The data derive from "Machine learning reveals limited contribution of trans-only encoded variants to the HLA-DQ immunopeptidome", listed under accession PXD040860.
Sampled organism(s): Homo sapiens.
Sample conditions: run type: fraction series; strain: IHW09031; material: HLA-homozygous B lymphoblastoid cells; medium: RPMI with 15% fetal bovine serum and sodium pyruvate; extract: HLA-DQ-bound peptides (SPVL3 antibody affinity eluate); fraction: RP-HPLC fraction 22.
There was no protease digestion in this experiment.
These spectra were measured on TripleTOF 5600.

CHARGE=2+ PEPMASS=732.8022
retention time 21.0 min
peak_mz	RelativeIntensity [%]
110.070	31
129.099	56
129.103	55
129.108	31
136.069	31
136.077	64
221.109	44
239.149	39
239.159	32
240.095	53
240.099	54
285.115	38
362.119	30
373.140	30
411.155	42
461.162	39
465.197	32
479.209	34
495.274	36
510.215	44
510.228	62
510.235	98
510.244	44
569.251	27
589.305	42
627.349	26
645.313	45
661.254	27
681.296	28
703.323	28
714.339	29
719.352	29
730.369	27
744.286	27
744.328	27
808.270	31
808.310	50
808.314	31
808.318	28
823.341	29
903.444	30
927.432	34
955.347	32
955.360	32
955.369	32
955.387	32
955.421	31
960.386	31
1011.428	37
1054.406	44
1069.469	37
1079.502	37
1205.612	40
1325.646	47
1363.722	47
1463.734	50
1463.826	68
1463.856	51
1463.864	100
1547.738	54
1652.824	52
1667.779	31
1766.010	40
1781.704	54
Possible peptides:
  (-17.03)-QQGNVFSCSVM(+15.99)HE (0.90)
Chemical formula: C60H89N17O22S2 | Precursor mass error: +6.1 ppm | Share of listed intensity explained: 13% | Backbone bonds with an ion: 6 of 12 | Measured neutral mass: 1463.590 Da | Order not shown by the fragments: Q1-Q2, G3-N4, C8-M11, H12-E13
Ion assignments: 510.228 (b5); 240.099 (b2); 808.310 (y7); 411.155 (b4); 285.115 (y2); 955.369 (y8); 110.070 (imm H); 744.328 (b7)